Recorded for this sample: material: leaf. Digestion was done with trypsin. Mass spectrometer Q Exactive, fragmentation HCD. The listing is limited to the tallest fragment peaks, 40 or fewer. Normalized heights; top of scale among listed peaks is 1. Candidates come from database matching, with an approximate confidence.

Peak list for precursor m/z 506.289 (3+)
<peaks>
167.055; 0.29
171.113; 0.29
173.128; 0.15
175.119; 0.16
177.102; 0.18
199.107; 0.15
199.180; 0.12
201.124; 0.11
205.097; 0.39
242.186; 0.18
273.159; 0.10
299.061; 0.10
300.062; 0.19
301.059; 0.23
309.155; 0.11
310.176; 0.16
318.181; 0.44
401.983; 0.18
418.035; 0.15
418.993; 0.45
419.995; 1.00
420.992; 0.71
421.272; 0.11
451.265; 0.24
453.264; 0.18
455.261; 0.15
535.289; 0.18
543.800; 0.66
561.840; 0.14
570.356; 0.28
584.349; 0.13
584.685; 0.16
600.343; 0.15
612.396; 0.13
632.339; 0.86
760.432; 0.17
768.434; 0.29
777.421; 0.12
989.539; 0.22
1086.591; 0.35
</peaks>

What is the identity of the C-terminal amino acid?
Y, tyrosine.

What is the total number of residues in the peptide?
13 residues.

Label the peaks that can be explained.
310.176 (y2+ +KY), 535.289 (y4+ +PQ), 632.339 (y5+ +P), 760.432 (y6+ +K), 989.539 (y8+ +TQ), 1086.591 (y9+ +P), 543.800 (y9++), 600.343 (y10++ +L), 205.097 (b2+ +FG), 318.181 (b3+ +L), 177.102 (a2+), 451.265 (int(QKPP)), 455.261 (int(PTQK))

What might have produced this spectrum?
1. FGLLPTQKPPQKY - 0.99

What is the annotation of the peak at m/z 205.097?
It is b2+ at m/z 205.097: the first 2 residues (FG), charge 1+.